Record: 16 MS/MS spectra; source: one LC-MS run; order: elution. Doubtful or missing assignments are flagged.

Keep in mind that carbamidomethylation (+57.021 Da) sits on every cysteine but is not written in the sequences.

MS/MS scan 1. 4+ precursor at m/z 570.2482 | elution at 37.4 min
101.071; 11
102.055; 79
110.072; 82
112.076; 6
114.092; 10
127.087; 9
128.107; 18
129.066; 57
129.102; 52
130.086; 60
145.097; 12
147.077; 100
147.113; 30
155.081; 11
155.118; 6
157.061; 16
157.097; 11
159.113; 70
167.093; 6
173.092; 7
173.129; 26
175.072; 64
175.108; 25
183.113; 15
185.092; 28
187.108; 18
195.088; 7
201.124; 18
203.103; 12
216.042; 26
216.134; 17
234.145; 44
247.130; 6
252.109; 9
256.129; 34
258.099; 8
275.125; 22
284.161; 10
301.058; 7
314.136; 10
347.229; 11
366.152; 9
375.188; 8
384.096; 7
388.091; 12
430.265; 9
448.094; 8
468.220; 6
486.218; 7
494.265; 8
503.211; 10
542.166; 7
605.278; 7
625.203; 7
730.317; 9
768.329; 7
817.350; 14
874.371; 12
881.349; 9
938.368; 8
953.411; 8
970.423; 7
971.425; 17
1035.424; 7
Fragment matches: 110.072 [imm H], 129.102 [y1-H2O], 130.086 [y1-NH3], 147.077 [a2], 147.113 [y1], 157.061 [b2-H2O], 175.072 [b2], 216.042 [imm Y(ph)], 216.134 [y2-H2O], 234.145 [y2], 256.129 [b3-H2O], 347.229 [y3], 366.152 [HNN internal], 375.188 [b4], 388.091 [SGY(+79.97) internal], 430.265 [y4-CH4SO], 448.094 [GY(+79.97)M(+15.99) internal], 494.265 [y4], 503.211 [HHNN internal], 542.166 [PGSGY(+79.97) internal], 730.317 [y6-CH4SO], 817.350 [y7-CH4SO], 874.371 [y8-CH4SO], 881.349 [y7], 938.368 [y8], 971.425 [y9-CH4SO], 1035.424 [y9]
Putative IDs: {"SSVTTAGHHHNNPGSGY(+79.97)M(+15.99)LSK": "85%", "SSVTTAGHHHNNPGS(+79.97)GYM(+15.99)LSK": "5%"}
The fragments leave the site open.
Chemical formula: C91H141N30O35PS; Share of listed intensity explained: 53%; Backbone bonds with an ion: 9 of 20; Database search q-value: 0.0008; Residues whose order the peaks leave open: V3-T4, T5-N12, S15-Y17

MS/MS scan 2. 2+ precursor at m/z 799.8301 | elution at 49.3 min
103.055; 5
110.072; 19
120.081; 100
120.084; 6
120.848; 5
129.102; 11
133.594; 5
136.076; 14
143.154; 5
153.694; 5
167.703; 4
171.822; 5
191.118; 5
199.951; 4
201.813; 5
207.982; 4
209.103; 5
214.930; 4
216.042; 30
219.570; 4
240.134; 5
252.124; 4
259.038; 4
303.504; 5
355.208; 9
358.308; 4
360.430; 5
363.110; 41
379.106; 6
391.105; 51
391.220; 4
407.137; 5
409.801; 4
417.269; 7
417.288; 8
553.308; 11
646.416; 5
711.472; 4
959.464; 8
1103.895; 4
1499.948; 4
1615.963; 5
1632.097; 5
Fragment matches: 110.072 [imm H], 120.081 [imm F], 129.102 [y1-H2O], 136.076 [imm Y], 209.103 [HA internal], 216.042 [imm Y(ph)], 355.208 [y3], 363.110 [a2], 391.105 [b2], 553.308 [y5]
Putative IDs: {"FY(+79.97)YSSGSSSPTHAK": "60%", "none of these": "40%"}

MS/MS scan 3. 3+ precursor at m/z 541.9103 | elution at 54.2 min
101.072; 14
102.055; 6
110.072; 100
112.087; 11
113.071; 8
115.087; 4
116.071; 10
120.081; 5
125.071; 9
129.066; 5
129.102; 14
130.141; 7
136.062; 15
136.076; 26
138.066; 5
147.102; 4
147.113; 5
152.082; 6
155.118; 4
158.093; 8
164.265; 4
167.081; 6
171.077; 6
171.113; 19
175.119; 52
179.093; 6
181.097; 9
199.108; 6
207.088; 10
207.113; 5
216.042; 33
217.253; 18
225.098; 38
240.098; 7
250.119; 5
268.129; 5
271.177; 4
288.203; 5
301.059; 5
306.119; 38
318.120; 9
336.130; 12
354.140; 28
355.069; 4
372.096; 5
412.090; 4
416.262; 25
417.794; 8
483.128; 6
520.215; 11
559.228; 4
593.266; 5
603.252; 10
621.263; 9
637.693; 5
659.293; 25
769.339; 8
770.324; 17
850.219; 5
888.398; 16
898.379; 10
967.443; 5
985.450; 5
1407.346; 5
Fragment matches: 101.072 [imm Q], 102.055 [imm E], 110.072 [imm H], 112.087 [imm R-NH3], 129.066 [GA internal], 136.076 [imm Y], 158.093 [y1-NH3], 171.113 [TP-CO internal], 175.119 [y1], 181.097 [TP-H2O internal], 199.108 [TP internal], 207.088 [b2-H2O], 216.042 [imm Y(ph)], 225.098 [b2], 271.177 [y2-NH3], 288.203 [y2], 301.059 [Y(+79.97)G internal], 336.130 [b3-H2O], 354.140 [b3], 372.096 [QY(+79.97) internal], 416.262 [y4], 520.215 [b5-H2O], 621.263 [b6-H2O], 659.293 [y5], 770.324 [y6-NH3], 888.398 [y7], 967.443 [y8-H2O], 985.450 [y8]
Putative IDs: {"HSEPSTPTQY(+79.97)GALR": "99%"}
Chemical formula: C66H103N20O26P; Share of listed intensity explained: 65%; Backbone bonds with an ion: 8 of 13; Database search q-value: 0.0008; Residues whose order the peaks leave open: H1-S2, P4-T6, T8-Q9, G11-A12

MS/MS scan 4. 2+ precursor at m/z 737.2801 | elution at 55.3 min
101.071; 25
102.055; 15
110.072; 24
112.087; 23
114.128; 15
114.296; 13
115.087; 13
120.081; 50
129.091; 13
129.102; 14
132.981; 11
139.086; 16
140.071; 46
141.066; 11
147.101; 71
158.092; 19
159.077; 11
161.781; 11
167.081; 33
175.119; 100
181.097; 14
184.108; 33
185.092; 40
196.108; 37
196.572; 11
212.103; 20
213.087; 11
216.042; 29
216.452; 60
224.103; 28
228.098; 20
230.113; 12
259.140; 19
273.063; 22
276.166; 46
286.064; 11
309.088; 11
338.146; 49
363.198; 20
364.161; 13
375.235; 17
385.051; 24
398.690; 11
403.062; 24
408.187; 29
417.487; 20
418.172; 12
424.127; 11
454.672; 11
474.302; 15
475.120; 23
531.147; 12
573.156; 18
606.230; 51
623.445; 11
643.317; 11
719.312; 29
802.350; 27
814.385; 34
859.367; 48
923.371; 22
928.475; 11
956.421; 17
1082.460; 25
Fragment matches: 101.071 [a1], 112.087 [imm R-NH3], 158.092 [y1-NH3], 175.119 [y1], 212.103 [b2-H2O], 213.087 [b2-NH3], 216.042 [imm Y(ph)], 230.113 [b2], 259.140 [a3], 276.166 [y2], 363.198 [y3], 606.230 [y4], 719.312 [y5], 802.350 [y6-CH4SO], 859.367 [y7-CH4SO], 923.371 [y7], 956.421 [y8-CH4SO]
Putative IDs: {"QTGS(+79.97)PGM(+15.99)IY(+79.97)STR": "99%"}
Chemical formula: C54H90N16O26P2S; Share of listed intensity explained: 33%; Backbone bonds with an ion: 7 of 11; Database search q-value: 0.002; Residues whose order the peaks leave open: Q1-T2, G3-P5, G6-M7

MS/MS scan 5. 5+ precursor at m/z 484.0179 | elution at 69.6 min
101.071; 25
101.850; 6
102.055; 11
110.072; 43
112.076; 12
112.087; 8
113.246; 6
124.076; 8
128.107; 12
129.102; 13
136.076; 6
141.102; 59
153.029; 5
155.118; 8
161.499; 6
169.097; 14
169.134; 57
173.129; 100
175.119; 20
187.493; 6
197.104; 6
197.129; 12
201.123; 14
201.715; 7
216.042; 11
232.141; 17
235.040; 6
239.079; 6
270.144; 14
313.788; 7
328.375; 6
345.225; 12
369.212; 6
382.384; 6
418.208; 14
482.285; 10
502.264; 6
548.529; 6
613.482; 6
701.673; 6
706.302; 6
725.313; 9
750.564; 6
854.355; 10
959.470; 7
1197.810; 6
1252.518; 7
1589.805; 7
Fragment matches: 102.055 [imm E], 110.072 [imm H], 112.087 [imm R-NH3], 136.076 [imm Y], 169.134 [VP-CO internal], 173.129 [a2], 175.119 [y1], 197.129 [VP internal], 201.123 [b2], 216.042 [imm Y(ph)], 232.141 [y2], 270.144 [b3-H3PO4], 345.225 [y3], 369.212 [b4-H3PO4], 482.285 [y4], 706.302 [y11 2+], 725.313 [y5], 854.355 [y6]
Putative IDs: {"TVS(+79.97)VPVEGRPHGEHEY(+79.97)HLGR": "98%"}
Chemical formula: C98H152N32O36P2; Share of listed intensity explained: 55%; Backbone bonds with an ion: 8 of 19; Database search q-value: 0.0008; Residues whose order the peaks leave open: T1-V2, S3-R9, P10-H14

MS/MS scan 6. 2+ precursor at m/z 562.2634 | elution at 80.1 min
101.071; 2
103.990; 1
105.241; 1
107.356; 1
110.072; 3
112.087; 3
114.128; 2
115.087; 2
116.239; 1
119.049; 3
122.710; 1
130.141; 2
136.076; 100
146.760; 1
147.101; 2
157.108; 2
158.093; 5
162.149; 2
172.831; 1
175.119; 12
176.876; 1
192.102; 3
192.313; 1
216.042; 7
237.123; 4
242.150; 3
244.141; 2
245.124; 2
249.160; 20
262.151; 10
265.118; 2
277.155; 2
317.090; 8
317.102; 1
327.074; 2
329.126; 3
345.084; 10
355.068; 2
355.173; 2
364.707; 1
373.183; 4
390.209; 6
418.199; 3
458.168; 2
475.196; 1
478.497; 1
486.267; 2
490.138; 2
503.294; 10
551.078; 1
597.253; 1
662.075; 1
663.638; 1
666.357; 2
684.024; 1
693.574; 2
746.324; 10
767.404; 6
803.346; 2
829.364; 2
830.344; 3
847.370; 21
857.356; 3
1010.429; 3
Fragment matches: 101.071 [imm Q], 112.087 [imm R-NH3], 136.076 [imm Y], 157.108 [y1-H2O], 158.093 [y1-NH3], 175.119 [y1], 216.042 [imm Y(ph)], 237.123 [YT-CO internal], 242.150 [IQ internal], 244.141 [y2-H2O], 245.124 [y2-NH3], 249.160 [a2], 262.151 [y2], 265.118 [YT internal], 277.155 [b2], 317.090 [TY(+79.97)-CO internal], 327.074 [TY(+79.97)-H2O internal], 345.084 [TY(+79.97) internal], 373.183 [y3-NH3], 390.209 [y3], 458.168 [TY(+79.97)I internal], 486.267 [y4-NH3], 503.294 [y4], 746.324 [y5], 829.364 [y6-H2O], 830.344 [y6-NH3], 847.370 [y6], 1010.429 [y7]
Putative IDs: {"LYTY(+79.97)IQSR": "95%"}
Chemical formula: C48H75N12O17P; Share of listed intensity explained: 79%; Backbone bonds with an ion: 7 of 7; Residues whose order the peaks leave open: none

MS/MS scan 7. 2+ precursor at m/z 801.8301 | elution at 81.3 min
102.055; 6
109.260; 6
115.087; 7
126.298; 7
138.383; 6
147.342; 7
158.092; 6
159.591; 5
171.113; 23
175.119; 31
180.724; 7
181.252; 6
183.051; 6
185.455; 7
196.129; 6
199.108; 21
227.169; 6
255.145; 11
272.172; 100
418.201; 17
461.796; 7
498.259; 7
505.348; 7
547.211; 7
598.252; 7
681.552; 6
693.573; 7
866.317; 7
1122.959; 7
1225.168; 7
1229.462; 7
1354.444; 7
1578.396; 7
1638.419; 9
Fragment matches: 158.092 [y1-NH3], 171.113 [a2], 175.119 [y1], 199.108 [b2], 255.145 [y2-NH3], 272.172 [y2]
Putative IDs: {"TPTPSDLY(+79.97)CTDPR": "35%", "TPT(+79.97)PSDLYCTDPR": "35%", "TPTPS(+79.97)DLYCTDPR": "10%", "none of these": "20%"}
The fragments leave the site open.

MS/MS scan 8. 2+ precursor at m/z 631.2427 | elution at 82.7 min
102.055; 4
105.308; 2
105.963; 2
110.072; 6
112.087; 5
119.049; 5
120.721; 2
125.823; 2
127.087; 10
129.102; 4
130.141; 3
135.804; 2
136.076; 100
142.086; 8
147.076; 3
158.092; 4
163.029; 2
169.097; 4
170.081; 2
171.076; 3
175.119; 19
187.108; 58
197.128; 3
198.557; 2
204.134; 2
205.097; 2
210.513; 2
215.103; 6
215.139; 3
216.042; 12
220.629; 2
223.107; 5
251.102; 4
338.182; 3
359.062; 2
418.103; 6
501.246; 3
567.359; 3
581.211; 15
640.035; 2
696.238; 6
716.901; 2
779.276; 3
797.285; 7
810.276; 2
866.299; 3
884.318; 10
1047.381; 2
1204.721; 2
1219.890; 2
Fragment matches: 112.087 [imm R-NH3], 136.076 [imm Y], 158.092 [y1-NH3], 175.119 [y1], 187.108 [a2], 215.103 [b2], 216.042 [imm Y(ph)], 223.107 [YS-CO internal], 251.102 [YS internal], 338.182 [y2], 359.062 [DY(+79.97) internal], 581.211 [y3], 696.238 [y4], 779.276 [y5-H2O], 797.285 [y5], 866.299 [y6-H2O], 884.318 [y6], 1047.381 [y7]
Putative IDs: {"DVYSTDY(+79.97)YR": "95%"}
Chemical formula: C53H73N12O22P; Share of listed intensity explained: 72%; Backbone bonds with an ion: 7 of 8; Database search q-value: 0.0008; Residues whose order the peaks leave open: D1-V2

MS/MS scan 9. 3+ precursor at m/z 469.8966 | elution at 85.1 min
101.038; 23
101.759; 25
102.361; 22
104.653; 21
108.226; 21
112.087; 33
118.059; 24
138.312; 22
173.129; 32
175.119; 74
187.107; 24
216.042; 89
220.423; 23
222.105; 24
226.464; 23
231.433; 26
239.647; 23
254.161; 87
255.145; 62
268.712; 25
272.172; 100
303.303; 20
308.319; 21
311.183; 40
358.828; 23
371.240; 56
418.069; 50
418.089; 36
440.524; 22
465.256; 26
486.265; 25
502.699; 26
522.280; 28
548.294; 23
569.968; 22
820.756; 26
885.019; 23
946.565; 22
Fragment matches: 112.087 [imm R-NH3], 175.119 [y1], 254.161 [b2], 255.145 [y2-NH3], 272.172 [y2], 311.183 [b3], 371.240 [y3], 465.256 [b5], 486.265 [y4], 548.294 [b6-H3PO4]
Putative IDs: {"RPGPGT(+79.97)LYDVPR": "60%", "RPGPGTLY(+79.97)DVPR": "40%"}
The fragments leave the site open.

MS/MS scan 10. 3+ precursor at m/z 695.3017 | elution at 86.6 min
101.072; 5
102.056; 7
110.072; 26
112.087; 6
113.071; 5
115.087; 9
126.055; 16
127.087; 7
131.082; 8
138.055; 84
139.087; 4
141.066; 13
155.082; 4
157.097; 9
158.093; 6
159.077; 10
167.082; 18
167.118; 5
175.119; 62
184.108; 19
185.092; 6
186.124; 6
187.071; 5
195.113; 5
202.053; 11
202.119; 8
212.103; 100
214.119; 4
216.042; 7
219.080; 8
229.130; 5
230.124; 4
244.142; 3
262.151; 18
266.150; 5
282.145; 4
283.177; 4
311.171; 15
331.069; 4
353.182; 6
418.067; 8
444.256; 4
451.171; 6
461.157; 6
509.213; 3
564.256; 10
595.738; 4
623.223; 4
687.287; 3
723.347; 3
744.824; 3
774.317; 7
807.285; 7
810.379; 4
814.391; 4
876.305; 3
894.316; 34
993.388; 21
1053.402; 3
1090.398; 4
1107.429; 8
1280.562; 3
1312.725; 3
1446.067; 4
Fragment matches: 110.072 [imm H], 112.087 [imm R-NH3], 155.082 [b2-CH4SO], 158.093 [y1-NH3], 175.119 [y1], 216.042 [imm Y(ph)], 219.080 [b2], 244.142 [y2-H2O], 262.151 [y2], 282.145 [PPS internal], 509.213 [y4], 595.738 [y9 2+], 687.287 [y11-NH3 2+], 723.347 [y6], 810.379 [y7], 1053.402 [y8]
Putative IDs: {"AM(+15.99)PPPSPSLHY(+79.97)STLSCSR": "90%"}
Chemical formula: C85H135N24O31PS2; Share of listed intensity explained: 23%; Backbone bonds with an ion: 8 of 17; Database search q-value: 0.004; Residues whose order the peaks leave open: A1-M2, P3-L9, T13-L14, S15-C16

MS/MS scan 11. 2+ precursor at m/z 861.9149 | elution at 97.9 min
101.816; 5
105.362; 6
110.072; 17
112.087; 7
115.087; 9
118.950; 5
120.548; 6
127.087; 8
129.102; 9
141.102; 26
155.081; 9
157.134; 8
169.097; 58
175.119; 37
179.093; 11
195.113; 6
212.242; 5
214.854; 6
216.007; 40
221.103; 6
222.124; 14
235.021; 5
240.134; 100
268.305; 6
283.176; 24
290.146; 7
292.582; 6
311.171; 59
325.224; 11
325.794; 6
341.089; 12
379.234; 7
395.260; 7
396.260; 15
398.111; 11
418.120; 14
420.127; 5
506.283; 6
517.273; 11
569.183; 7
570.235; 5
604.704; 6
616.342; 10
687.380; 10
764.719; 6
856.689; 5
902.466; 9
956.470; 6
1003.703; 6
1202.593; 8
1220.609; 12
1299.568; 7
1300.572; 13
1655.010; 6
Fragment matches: 112.087 [imm R-NH3], 127.087 [GP-CO internal], 141.102 [a2], 155.081 [GP internal], 169.097 [b2], 175.119 [y1], 222.124 [b3-H2O], 240.134 [b3], 283.176 [a4], 290.146 [y2], 311.171 [b4], 341.089 [PY(+79.97) internal], 398.111 [GPY(+79.97) internal], 517.273 [y4], 616.342 [y5], 687.380 [y6], 902.466 [y8], 1299.568 [y11]
Putative IDs: {"APAAIGPY(+79.97)SQAVQVDR": "98%"}
Chemical formula: C72H116N21O26P; Share of listed intensity explained: 58%; Backbone bonds with an ion: 10 of 15; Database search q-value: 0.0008; Residues whose order the peaks leave open: A1-P2, G6-Y8, S9-Q10, Q13-V14

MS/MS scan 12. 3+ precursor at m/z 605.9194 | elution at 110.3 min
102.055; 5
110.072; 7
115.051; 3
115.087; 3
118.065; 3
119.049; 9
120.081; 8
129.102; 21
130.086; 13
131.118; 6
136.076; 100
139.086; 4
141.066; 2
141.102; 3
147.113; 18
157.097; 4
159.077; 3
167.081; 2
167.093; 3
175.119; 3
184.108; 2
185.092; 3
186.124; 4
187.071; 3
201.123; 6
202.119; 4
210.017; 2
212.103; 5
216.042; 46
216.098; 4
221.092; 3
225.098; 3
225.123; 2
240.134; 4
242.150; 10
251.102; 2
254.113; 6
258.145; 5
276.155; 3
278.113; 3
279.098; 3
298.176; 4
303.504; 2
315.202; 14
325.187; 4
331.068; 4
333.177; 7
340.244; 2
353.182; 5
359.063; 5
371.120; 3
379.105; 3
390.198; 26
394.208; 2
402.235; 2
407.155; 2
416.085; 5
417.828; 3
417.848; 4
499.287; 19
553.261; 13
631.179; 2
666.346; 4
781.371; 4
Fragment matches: 102.055 [imm E], 115.051 [GG internal], 129.102 [y1-H2O], 130.086 [y1-NH3], 136.076 [imm Y], 141.066 [TG-H2O internal], 147.113 [y1], 159.077 [TG internal], 167.093 [y3 2+], 187.071 [GE internal], 216.042 [imm Y(ph)], 216.098 [NT internal], 221.092 [YG internal], 225.123 [b2-NH3], 242.150 [b2], 251.102 [YD-CO internal], 258.145 [y2-H2O], 276.155 [y2], 278.113 [YGG internal], 279.098 [YD internal], 331.068 [DY(+79.97)-CO internal], 333.177 [y3], 359.063 [DY(+79.97) internal], 390.198 [y4], 407.155 [YGGE internal], 416.085 [GDY(+79.97) internal], 553.261 [y5], 666.346 [y6], 781.371 [y7]
Putative IDs: {"IQNTGDY(+79.97)YDLYGGEK": "60%", "IQNTGDYY(+79.97)DLYGGEK": "35%", "IQNT(+79.97)GDYYDLYGGEK": "5%"}
The fragments leave the site open.

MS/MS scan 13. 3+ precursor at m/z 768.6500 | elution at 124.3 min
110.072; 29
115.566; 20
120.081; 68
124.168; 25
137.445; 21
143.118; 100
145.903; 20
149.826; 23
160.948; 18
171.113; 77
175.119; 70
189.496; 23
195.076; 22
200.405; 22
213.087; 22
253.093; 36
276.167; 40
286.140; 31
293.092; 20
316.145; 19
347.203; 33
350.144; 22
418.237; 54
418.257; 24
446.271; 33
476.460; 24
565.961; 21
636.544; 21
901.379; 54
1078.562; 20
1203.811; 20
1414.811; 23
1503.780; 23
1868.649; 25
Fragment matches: 110.072 [imm H], 120.081 [imm F], 143.118 [a2], 171.113 [b2], 175.119 [y1], 213.087 [DP internal], 253.093 [DH internal], 276.167 [y2], 286.140 [b3], 347.203 [y3], 350.144 [PDH internal], 446.271 [y4], 901.379 [y7-H3PO4]
Putative IDs: {"VADPDHDHTGFLT(+79.97)EY(+79.97)VATR": "85%", "none of these": "15%"}
Chemical formula: C94H140N26O38P2; Share of listed intensity explained: 56%; Backbone bonds with an ion: 6 of 18; Residues whose order the peaks leave open: V1-A2, P4-Y15

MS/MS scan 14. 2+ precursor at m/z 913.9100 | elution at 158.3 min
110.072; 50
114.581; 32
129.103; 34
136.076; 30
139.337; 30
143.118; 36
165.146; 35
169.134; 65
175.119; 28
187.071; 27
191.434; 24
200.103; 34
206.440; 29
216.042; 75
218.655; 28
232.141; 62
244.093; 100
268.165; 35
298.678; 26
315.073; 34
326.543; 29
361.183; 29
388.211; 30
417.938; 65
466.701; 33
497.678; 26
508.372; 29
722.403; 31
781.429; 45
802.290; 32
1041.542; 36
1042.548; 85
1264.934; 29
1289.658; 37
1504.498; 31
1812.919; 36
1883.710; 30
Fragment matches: 110.072 [imm H], 136.076 [imm Y], 175.119 [y1], 187.071 [b2], 216.042 [imm Y(ph)], 232.141 [y2], 244.093 [b3], 361.183 [y3], 781.429 [y7], 1041.542 [y9]
Putative IDs: {"GEGLY(+79.97)ADPYGLLHEGR": "90%"}
Chemical formula: C78H116N21O28P; Share of listed intensity explained: 33%; Backbone bonds with an ion: 7 of 15; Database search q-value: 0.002; Residues whose order the peaks leave open: G1-E2, L4-D7, P8-Y9, G10-H13

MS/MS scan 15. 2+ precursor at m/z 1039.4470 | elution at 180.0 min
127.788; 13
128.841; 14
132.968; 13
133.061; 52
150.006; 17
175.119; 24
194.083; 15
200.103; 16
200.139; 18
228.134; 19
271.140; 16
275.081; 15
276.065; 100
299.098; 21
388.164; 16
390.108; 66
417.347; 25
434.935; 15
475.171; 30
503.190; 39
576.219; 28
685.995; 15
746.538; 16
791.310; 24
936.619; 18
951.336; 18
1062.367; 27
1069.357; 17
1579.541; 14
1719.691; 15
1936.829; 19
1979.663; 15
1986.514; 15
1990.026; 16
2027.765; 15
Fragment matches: 175.119 [y1], 200.103 [AQ internal], 200.139 [NL-CO internal], 228.134 [NL internal], 271.140 [AAQ internal], 275.081 [CN internal], 276.065 [b2], 388.164 [CNL internal], 390.108 [b3], 475.171 [y3], 503.190 [b4], 576.219 [y4], 791.310 [y6], 951.336 [y7], 1062.367 [y8-NH3]
Putative IDs: {"DCNLAAQLLQCSQTY(+79.97)GR": "99%"}
Chemical formula: C81H133N26O32PS2; Share of listed intensity explained: 56%; Backbone bonds with an ion: 8 of 16; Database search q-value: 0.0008; Residues whose order the peaks leave open: D1-C2, A5-Q10, S12-Q13, Y15-G16

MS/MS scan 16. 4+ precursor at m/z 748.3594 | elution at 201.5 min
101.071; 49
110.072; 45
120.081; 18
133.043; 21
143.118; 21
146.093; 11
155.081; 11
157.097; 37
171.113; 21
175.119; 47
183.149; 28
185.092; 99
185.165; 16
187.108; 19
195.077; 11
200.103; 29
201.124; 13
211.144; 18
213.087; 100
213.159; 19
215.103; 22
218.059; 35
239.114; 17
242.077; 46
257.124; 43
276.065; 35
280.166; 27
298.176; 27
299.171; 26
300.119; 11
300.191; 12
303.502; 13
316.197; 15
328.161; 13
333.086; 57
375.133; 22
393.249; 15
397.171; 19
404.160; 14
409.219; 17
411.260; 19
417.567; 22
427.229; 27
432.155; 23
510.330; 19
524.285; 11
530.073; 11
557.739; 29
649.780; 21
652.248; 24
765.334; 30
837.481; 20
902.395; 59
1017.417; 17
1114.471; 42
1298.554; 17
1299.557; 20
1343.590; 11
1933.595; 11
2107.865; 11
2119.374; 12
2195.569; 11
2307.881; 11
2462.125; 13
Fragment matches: 101.071 [imm Q], 110.072 [imm H], 120.081 [imm F], 133.043 [imm C(cam)], 143.118 [a2], 171.113 [b2], 175.119 [y1], 280.166 [PLS-H2O internal], 298.176 [PLS internal], 299.171 [b3], 300.119 [DPS internal], 300.191 [SLV internal], 328.161 [AQQ internal], 333.086 [GCD internal], 375.133 [CDV internal], 397.171 [PDPS internal], 409.219 [y3], 411.260 [PLSL internal], 427.229 [b4], 432.155 [VGCD internal], 510.330 [PLSLV internal], 524.285 [b5], 557.739 [y8 2+], 649.780 [y10 2+], 652.248 [y4], 765.334 [y5], 837.481 [b8], 902.395 [y6], 1017.417 [y7], 1114.471 [y8], 1298.554 [y10], 1299.557 [y10 isotope]
Putative IDs: {"VAQQPLSLVGCDVLPDPSPDHLY(+79.97)SFR": "99%"}
Chemical formula: C130H201N34O43PS; Share of listed intensity explained: 52%; Backbone bonds with an ion: 13 of 25; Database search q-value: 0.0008; Residues whose order the peaks leave open: V1-A2, L6-L8, V9-D16, P17-S18, S24-F25

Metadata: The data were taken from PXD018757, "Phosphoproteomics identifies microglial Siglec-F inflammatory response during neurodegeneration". Taxonomy: Mus musculus. Conditions of this sample: method: TMT labelled, phosphopeptide enrichment, LC-MS/MS; extract: phosphotyrosine enrichment. Proteins were subjected to digestion with trypsin. MS/MS fragmentation: HCD.